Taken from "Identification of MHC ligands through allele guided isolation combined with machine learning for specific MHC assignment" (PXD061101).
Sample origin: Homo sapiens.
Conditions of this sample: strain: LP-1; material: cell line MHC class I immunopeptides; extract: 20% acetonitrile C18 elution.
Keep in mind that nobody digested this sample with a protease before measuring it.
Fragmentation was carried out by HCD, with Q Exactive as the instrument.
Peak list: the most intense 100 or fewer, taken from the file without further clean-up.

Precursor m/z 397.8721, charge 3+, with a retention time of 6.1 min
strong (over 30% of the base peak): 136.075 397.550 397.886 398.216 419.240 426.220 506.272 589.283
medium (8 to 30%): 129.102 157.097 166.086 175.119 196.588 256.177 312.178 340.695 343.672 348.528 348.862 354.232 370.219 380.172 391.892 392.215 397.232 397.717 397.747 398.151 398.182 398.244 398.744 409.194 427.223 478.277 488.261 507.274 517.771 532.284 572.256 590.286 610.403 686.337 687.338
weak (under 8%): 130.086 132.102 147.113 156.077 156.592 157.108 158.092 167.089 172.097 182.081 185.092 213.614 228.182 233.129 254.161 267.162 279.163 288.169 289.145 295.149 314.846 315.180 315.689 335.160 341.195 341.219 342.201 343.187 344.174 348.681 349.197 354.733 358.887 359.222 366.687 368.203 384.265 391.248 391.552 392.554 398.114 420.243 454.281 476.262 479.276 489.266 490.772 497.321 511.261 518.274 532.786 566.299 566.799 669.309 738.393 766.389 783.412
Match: RVYSPYNHR - 0.99
Modified residues: none
Elemental formula: C53H78N18O14
Calculated monoisotopic mass: 1190.5945 Da
Precursor mass error: -0.0 ppm
Matched intensity: 47%
Backbone bonds with an ion: 7 of 8
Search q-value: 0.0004
Organism: Homo sapiens
Measured neutral mass: 1190.594 Da
Assignments: 506.272 b4, 426.220 y3, 589.283 y4, 419.240 b3, 136.075 imm. Y, 175.119 y1, 686.337 y5, 488.261 b4-H2O, 343.672 y5 2+, 507.274 b4 isotope, 312.178 y2, 478.277 a4, 256.177 b2, 409.194 y3-NH3, 157.097 int(SP-CO), 687.338 y5 isotope, 590.286 y4 isotope, 427.223 y3 isotope, 572.256 y4-NH3, 766.389 b6, 391.248 a3, 157.108 y1-H2O, 185.092 int(SP), 669.309 y5-NH3, 156.592 y2 2+, 213.614 y3 2+, 420.243 b3 isotope, 489.266 b4-H2O isotope, 228.182 a2, 344.174 y5 2+ isotope, 479.276 a4 isotope, 295.149 y4 2+, 738.393 a6, 335.160 y5-NH3 2+, 158.092 y1-NH3